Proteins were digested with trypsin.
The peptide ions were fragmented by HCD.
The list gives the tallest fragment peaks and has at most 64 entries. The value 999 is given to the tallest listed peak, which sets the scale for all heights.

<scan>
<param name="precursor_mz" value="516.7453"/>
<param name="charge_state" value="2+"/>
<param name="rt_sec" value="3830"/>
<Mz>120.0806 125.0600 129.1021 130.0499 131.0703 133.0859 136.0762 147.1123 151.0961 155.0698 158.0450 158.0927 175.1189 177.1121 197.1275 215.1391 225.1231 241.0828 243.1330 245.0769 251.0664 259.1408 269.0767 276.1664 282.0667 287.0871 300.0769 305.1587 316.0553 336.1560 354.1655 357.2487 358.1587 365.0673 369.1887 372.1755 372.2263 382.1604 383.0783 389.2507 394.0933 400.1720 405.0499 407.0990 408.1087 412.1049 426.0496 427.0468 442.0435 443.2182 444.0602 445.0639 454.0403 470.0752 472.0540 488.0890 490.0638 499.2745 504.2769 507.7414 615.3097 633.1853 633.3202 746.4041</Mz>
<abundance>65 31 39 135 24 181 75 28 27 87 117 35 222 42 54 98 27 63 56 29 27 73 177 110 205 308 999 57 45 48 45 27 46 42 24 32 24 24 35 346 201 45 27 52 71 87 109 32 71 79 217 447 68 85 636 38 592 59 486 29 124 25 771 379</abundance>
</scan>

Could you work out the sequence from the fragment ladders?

Given a precursor m/z of 516.7453 and a charge of 2+, the neutral mass equals 1031.476 Da.

y series, C-terminal residue first, counted from water plus a proton (19.018):
y1 175.1189: +156.1011 = R
y2 276.1664: +101.0475 = T
y3 389.2507: +113.0843 = L/I
y4 504.2769: +115.0262 = D
y5 633.3202: +129.0433 = E
y6 746.4041: +113.0839 = L/I
Gap from the last y ion to MH+: 286.08 = a gap (residues unknown)

b ladder, read from the N-terminal end, beginning with a proton (1.007):
b1 158.0450: +157.0377 = E with the terminal +27.99
b2 287.0871: +129.0421 = E
b3 400.1720: +113.0849 = L/I

The peptide that matches is (+27.99)-EELEDLTR, with a calculated mass of 1031.477 Da. Note that the steps do not separate L from I.

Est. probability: 0.85
Ion assignments:
633.3202	y5
504.2769	y4
746.4041	y6
389.2507	y3
287.0871	b2
175.1189	y1
269.0767	b2-H2O
130.0499	a1
615.3097	y5-H2O
158.0450	b1
276.1664	y2
259.1408	y2-NH3
358.1587	internal LED
400.1720	b3
158.0927	y1-NH3
372.1755	a3
507.7414	parent-H2O++
372.2263	y3-NH3
382.1604	b3-H2O